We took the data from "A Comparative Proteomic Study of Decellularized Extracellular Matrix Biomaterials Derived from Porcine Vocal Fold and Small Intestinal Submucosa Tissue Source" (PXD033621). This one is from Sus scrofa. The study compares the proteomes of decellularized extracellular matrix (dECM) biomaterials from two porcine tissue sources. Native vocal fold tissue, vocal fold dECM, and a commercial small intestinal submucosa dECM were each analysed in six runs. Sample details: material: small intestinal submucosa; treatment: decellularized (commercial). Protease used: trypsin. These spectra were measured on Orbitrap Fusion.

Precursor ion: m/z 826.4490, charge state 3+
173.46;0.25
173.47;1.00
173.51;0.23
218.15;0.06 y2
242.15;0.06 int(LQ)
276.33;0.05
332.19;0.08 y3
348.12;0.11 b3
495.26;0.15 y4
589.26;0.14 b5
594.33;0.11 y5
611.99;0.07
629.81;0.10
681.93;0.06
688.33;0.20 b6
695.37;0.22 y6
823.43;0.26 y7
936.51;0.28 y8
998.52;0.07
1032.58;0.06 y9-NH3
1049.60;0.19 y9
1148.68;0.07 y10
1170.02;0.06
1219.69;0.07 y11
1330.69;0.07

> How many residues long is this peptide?
Peptide length = 22 residues.

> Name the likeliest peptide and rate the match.
AEM(+15.99)LQVLQSLEAVLIQTVYNAK
Estimated confidence: 0.99

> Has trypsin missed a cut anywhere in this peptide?
There are none.